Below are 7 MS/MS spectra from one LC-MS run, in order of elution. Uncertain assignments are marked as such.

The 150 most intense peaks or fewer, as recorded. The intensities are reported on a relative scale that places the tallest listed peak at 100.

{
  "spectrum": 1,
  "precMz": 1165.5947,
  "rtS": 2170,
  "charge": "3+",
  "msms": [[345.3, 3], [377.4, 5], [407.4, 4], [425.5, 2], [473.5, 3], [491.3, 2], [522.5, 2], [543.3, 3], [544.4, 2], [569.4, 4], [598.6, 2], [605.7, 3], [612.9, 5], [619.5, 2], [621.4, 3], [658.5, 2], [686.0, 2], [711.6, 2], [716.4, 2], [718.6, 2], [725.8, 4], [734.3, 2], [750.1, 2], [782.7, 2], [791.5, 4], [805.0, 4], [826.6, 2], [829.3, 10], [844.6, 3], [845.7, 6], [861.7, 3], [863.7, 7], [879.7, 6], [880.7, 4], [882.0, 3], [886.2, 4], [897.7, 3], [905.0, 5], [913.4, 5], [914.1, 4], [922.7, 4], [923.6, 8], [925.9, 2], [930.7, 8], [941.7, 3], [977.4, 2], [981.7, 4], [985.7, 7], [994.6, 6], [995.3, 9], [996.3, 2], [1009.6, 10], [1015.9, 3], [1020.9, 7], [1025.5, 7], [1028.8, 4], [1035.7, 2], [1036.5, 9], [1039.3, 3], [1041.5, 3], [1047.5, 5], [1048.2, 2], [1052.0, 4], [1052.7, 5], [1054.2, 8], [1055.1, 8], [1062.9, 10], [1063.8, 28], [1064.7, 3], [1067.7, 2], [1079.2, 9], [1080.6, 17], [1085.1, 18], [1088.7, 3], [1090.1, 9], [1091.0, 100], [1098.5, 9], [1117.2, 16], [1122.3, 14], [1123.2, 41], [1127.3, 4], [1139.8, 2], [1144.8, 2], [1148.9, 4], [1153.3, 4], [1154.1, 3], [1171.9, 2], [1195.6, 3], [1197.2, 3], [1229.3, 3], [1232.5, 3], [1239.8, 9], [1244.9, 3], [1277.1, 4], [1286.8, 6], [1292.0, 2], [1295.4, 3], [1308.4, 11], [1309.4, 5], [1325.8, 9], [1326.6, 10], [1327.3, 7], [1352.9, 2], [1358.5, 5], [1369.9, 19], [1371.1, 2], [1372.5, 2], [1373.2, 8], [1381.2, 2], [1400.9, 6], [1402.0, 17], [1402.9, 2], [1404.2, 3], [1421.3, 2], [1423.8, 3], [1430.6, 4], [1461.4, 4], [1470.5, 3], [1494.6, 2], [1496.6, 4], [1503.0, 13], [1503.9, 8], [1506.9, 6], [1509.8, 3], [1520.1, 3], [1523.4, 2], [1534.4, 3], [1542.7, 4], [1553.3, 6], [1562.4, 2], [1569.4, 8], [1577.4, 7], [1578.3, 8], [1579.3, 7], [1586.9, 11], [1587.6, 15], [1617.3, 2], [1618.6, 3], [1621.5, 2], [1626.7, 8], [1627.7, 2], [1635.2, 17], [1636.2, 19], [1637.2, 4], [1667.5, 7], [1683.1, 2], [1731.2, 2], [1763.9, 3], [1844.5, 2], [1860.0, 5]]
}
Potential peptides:
1. KPPPAPQQPPPPPAPHPQQHPQQHPQNQAHGK as its M+1 isotope	40%
2. KPPPAPQQ[Deamidated]PPPPPAPHPQQHPQQHPQNQAHGK	25%
3. KPPPAPQ[Deamidated]QPPPPPAPHPQQHPQQHPQNQAHGK	20%
Observed mass: 3493.762 Da (M+1 peak)
Assigned peaks (top candidate): 473.5 (b5-H2O), 782.7 (y7), 844.6 (b8), 879.7 (y8), 880.7 (y8 13C), 923.6 (b9-H2O), 941.7 (b9), 1144.8 (y10), 1239.8 (b23++), 1308.4 (b24++), 1325.8 (y24++), 1369.9 (y12), 1371.1 (y12 13C), 1400.9 (b14), 1506.9 (y13)

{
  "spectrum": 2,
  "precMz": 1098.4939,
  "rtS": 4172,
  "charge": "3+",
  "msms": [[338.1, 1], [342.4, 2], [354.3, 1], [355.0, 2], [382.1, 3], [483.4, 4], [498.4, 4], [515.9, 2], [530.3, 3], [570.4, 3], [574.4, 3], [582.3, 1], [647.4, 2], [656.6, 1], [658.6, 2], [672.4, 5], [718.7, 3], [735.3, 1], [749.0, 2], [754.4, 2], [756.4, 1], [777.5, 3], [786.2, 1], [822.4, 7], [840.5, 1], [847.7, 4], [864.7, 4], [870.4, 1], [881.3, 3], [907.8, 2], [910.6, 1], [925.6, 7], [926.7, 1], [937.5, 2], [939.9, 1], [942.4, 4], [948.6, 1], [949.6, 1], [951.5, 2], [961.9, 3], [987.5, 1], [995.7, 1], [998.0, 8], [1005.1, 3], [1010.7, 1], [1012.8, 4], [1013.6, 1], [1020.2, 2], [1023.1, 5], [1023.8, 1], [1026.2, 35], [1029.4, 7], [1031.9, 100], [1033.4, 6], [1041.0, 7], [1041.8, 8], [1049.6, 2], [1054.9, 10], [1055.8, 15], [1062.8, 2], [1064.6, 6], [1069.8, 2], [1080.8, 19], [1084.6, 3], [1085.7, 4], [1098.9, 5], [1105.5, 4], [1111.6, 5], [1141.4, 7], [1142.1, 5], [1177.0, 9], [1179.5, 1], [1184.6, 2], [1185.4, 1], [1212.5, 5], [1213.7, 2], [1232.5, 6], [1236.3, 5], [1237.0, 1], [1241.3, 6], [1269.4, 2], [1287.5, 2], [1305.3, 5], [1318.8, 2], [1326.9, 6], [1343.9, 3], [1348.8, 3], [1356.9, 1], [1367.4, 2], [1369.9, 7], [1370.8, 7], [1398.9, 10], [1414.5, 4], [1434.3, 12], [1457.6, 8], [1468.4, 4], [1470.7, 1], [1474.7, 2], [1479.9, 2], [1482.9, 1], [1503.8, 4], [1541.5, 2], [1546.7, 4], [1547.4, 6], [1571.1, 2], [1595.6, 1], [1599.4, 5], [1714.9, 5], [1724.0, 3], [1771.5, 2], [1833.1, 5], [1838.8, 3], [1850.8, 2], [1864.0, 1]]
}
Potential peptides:
1. AEPEAGEEQAGDDRDSGGPVLQ[Deamidated]FDYEAVANR	85%
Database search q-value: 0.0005; Observed mass: 3292.460 Da
Assigned peaks: 530.3 (y5), 822.4 (y7), 937.5 (y8), 998.0 (y18++), 1026.2 (y29-H2O+++ or y29-NH3+++), 1031.9 (y29+++ or b21-H2O++), 1041.0 (b21++), 1055.8 (y19++), 1084.6 (y9), 1105.5 (b22++), 1177.0 (y22++), 1184.6 (b12), 1241.3 (y23++), 1398.9 (y26++), 1434.3 (y27++), 1547.4 (y29++), 1724.0 (y16), 1838.8 (y17), 1850.8 (b19-H2O)

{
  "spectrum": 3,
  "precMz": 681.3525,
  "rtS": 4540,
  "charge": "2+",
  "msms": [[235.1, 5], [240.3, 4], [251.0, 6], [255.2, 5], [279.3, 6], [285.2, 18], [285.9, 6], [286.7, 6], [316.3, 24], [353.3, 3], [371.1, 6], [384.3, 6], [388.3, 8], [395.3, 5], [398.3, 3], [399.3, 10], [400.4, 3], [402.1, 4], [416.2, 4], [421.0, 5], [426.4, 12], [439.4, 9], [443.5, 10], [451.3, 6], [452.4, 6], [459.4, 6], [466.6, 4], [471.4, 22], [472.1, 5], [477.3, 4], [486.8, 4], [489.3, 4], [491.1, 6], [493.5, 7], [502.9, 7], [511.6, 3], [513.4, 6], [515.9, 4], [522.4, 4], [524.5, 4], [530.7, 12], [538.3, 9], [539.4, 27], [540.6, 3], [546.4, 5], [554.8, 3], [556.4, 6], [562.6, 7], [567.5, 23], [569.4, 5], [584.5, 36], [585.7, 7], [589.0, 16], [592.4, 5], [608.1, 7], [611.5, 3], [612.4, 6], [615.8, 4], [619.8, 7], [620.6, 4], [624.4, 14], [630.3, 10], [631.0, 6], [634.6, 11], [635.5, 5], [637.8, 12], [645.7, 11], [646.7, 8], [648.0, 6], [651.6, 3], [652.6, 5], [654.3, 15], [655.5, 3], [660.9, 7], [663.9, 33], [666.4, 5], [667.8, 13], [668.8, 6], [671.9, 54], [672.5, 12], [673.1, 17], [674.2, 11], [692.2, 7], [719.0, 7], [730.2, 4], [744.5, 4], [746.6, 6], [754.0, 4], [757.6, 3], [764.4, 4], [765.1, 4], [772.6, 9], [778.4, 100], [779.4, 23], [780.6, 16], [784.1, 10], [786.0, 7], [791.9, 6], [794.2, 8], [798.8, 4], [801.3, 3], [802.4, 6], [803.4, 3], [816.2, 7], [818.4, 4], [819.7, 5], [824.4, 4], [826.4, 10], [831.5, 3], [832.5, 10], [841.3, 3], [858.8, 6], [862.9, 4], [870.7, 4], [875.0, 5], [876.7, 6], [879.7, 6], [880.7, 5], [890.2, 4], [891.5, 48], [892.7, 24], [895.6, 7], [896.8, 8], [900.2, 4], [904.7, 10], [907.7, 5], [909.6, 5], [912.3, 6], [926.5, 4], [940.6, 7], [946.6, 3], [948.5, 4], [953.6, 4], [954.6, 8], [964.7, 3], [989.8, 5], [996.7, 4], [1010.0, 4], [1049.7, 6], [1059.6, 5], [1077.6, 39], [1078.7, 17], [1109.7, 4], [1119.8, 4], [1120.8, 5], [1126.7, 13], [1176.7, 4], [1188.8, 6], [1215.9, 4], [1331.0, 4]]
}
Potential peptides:
1. GQVWIN[Deamidated]GFNLGR	65%
2. GQVWINGFN[Deamidated]LGR	30%
Observed mass: 1360.690 Da
Assigned peaks (top candidate): 285.2 (b3), 471.4 (b4), 539.4 (y9++), 556.4 (a5), 584.5 (b5), 585.7 (b5 13C), 589.0 (y10++), 671.9 (precursor-H2O++), 778.4 (y7), 779.4 (y7 13C), 891.5 (y8), 892.7 (y8 13C), 1077.6 (y9), 1078.7 (y9 13C), 1176.7 (y10)

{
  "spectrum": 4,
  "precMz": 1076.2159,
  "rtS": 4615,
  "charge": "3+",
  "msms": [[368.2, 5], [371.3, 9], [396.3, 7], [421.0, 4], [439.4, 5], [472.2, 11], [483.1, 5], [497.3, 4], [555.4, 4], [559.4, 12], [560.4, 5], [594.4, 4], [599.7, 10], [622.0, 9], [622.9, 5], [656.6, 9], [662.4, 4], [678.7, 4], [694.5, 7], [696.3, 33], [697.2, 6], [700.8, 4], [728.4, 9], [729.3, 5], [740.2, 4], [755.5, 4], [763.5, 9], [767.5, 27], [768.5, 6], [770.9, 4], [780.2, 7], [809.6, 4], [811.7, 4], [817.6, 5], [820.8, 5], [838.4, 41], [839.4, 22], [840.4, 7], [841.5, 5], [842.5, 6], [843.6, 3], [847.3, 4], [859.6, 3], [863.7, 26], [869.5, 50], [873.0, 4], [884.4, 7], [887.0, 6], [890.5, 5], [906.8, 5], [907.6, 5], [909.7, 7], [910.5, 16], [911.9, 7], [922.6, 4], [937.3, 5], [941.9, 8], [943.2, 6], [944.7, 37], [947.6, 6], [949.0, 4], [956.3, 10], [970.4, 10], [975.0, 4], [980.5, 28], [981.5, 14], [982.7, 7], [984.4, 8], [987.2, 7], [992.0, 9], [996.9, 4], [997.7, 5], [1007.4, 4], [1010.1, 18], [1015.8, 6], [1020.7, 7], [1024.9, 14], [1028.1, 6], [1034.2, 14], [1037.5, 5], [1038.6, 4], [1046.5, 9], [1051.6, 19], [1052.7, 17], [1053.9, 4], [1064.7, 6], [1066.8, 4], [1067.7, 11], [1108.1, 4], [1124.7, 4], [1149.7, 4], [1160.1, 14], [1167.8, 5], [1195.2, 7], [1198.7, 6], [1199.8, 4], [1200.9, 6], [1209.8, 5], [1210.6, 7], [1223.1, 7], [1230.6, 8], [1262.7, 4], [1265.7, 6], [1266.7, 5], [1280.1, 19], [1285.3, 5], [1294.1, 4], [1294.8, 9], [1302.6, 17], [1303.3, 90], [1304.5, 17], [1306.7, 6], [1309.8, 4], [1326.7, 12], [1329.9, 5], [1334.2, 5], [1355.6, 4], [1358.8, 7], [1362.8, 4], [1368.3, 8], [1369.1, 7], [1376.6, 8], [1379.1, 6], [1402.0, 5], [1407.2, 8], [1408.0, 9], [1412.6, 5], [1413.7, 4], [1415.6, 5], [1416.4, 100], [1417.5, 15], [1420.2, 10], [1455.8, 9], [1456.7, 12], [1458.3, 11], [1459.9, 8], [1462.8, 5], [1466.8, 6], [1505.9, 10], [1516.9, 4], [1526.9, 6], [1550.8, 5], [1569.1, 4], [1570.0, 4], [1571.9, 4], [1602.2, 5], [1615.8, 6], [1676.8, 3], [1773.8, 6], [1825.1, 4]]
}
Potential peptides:
1. AGAPVPEPPKEEQQQALEQFAAAAAHSTPVR as its M+1 isotope	45%
2. AGAPVPEPPKEEQQ[Deamidated]QALEQFAAAAAHSTPVR	20%
3. AGAPVPEPPKEEQ[Deamidated]QQALEQFAAAAAHSTPVR	15%
Observed mass: 3225.626 Da (M+1 peak)
Assigned peaks (top candidate): 371.3 (y3), 396.3 (b5), 472.2 (y4), 559.4 (y5), 560.4 (y5 13C), 696.3 (y6), 697.2 (y6 13C), 728.4 (y14++), 767.5 (y7), 768.5 (y7 13C), 838.4 (y8), 839.4 (y8 13C), 909.7 (y9), 944.7 (b10), 980.5 (y10), 981.5 (y10 13C), 1051.6 (y11), 1198.7 (y12), 1199.8 (y12 13C), 1302.6 (y24++ or a13), 1326.7 (y13), 1455.8 (y14)

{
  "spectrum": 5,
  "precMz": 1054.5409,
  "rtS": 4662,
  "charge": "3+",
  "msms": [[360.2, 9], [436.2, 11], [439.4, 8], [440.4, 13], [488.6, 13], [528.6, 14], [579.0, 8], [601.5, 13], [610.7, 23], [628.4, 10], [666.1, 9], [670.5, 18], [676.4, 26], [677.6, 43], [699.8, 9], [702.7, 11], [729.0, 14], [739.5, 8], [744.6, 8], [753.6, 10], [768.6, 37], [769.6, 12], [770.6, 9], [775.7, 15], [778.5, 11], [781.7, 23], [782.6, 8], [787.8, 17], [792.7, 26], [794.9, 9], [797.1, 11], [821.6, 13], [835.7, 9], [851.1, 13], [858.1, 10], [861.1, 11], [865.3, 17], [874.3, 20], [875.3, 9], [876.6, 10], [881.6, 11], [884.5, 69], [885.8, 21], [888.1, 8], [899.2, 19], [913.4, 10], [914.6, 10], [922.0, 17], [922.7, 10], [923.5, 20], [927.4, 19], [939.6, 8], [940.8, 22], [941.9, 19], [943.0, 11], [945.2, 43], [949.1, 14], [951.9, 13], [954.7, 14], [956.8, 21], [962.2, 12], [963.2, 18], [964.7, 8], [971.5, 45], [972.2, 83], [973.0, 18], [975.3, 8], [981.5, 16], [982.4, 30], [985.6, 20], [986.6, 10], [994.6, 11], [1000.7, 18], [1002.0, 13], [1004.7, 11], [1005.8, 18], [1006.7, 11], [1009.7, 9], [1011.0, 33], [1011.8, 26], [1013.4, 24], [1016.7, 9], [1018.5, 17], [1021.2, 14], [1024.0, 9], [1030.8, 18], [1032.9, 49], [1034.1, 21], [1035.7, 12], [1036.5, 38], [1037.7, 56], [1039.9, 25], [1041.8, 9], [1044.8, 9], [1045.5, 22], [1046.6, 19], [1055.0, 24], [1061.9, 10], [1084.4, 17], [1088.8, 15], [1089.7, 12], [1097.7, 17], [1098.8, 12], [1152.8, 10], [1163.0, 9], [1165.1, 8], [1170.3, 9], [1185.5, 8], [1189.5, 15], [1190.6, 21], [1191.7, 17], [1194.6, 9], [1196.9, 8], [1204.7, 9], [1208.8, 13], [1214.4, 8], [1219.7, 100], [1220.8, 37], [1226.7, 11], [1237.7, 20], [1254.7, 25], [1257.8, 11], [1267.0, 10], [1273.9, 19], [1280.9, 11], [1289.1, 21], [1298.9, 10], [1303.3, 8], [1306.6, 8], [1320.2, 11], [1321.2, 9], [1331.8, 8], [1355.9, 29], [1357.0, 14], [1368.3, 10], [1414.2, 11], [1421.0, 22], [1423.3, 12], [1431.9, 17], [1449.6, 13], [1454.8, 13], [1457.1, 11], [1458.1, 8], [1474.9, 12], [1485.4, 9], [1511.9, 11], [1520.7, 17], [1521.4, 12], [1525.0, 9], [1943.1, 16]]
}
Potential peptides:
1. HISPAFQPPLPPTDGSTVVPAGPEPPPQSSR as its M+1 isotope	50%
Observed mass: 3160.601 Da (M+1 peak)
Assigned peaks: 768.6 (y7), 769.6 (y7 13C), 778.5 (b15++), 971.5 (b19++), 994.6 (y9), 1084.4 (b22++), 1088.8 (b10), 1089.7 (b10 13C), 1219.7 (y12), 1220.8 (y12 13C)

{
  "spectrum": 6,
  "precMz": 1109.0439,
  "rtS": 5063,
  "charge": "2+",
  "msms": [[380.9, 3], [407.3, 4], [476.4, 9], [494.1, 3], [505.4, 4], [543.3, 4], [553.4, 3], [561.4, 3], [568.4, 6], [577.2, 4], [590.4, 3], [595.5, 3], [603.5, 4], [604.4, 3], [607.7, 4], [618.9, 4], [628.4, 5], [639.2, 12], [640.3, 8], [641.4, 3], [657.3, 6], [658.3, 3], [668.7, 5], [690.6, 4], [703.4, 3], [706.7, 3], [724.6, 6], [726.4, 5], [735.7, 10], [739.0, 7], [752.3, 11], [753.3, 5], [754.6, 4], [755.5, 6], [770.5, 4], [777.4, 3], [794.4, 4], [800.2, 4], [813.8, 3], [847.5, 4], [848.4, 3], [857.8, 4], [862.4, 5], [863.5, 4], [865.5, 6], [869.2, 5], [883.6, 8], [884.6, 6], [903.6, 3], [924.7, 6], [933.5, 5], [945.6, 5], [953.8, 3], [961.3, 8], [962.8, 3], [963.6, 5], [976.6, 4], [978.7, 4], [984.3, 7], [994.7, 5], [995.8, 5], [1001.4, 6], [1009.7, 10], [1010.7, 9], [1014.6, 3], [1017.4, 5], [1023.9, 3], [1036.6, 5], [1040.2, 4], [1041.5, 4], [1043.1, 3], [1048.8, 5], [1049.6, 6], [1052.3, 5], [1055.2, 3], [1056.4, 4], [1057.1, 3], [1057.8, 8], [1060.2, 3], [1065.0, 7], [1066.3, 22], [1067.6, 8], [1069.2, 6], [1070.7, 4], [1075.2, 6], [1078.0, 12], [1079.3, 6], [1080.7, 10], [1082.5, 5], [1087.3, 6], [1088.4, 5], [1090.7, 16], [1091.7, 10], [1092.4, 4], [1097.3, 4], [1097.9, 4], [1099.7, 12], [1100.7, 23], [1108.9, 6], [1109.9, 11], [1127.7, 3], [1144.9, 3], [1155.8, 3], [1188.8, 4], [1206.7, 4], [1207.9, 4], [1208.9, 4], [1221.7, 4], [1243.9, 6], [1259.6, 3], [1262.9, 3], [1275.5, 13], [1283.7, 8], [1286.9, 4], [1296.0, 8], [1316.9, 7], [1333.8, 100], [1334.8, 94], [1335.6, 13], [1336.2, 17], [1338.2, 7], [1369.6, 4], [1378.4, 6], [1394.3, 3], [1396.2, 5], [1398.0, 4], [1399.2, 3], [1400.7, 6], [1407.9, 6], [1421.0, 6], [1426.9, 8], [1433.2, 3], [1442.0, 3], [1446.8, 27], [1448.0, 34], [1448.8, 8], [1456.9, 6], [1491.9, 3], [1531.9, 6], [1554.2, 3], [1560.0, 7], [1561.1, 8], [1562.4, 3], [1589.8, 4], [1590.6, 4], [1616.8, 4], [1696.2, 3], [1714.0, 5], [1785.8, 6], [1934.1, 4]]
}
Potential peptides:
1. SQYDYILPQ[Deamidated]VSFTAVGYHK	95%
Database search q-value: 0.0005; Observed mass: 2216.073 Da
Assigned peaks: 476.4 (b4-H2O), 603.5 (y5), 639.2 (b5-H2O), 657.3 (b5), 752.3 (b6-H2O), 753.3 (b6-H2O 13C), 770.5 (b6), 883.6 (b7), 963.6 (b8-NH3), 1009.7 (y9), 1090.7 (y10-H2O), 1208.9 (b10), 1316.9 (y12-H2O), 1448.0 (y13), 1448.8 (y13 13C), 1561.1 (y14), 1714.0 (b15), 1934.1 (b17)

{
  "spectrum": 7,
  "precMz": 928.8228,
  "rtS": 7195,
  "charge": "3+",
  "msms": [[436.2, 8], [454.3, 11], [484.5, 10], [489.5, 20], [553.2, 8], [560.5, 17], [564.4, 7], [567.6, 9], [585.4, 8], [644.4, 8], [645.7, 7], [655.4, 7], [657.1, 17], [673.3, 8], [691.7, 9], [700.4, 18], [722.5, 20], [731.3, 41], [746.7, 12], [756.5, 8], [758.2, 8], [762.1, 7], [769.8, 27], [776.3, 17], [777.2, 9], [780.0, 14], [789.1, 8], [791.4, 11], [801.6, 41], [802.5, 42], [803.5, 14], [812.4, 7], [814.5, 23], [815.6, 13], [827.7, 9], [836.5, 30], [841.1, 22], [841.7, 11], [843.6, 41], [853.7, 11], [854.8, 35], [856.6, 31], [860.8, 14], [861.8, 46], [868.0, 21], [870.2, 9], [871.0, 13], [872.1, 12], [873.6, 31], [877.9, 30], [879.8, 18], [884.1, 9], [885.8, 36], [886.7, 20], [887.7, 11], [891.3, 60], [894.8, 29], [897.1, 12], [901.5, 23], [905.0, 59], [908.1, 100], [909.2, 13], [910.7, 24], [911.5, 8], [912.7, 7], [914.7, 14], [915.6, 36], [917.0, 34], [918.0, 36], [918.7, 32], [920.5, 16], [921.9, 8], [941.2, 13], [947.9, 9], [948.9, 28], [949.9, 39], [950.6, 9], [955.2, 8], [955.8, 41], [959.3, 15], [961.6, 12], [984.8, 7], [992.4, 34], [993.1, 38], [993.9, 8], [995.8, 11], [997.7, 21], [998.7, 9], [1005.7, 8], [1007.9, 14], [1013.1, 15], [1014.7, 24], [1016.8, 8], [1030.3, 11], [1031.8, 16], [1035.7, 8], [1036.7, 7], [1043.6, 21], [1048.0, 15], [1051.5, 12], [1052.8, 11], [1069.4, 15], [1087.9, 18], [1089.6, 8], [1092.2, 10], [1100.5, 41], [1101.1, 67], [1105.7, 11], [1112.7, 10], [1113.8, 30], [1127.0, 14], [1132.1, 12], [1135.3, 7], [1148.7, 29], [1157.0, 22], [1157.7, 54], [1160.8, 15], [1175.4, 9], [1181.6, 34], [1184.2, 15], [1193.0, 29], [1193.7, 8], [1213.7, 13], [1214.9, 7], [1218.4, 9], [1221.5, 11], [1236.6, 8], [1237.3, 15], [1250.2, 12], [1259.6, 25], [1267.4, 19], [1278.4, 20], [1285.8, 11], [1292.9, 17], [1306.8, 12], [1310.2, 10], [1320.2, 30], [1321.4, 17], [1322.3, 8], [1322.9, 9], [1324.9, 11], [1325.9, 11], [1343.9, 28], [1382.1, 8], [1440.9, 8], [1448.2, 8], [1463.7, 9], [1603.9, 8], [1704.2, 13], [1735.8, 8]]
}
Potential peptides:
1. VTLSALDTSESSFTPLVVIELAQDVK, carrying a sodium ion in place of a proton (+21.982 Da) at an undetermined site	90%
Observed mass: 2783.447 Da
Assigned peaks: 454.3 (b5-H2O), 489.5 (y4), 560.5 (y5), 585.4 (b6), 655.4 (y6-H2O), 673.3 (y6), 700.4 (b7), 731.3 (b14++), 780.0 (b15++), 801.6 (b8), 802.5 (y7), 803.5 (y7 13C), 836.5 (b16++), 873.6 (y16++), 885.8 (b17++), 915.6 (y8), 992.4 (b19++ or y18++), 997.7 (y9-NH3), 998.7 (y9-NH3 13C), 1014.7 (y9), 1100.5 (y20++), 1113.8 (y10), 1193.0 (y22++), 1213.7 (b12), 1214.9 (b12 13C), 1236.6 (y23++), 1292.9 (y24++), 1320.2 (b25++)

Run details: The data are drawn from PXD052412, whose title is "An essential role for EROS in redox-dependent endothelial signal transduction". Organism of origin: Homo sapiens. The proteins underwent trypsin digestion. The instrument in this experiment was LTQ Orbitrap Elite; ions were fragmented by CID. Fragment masses are of low resolution, good to about 0.5 m/z.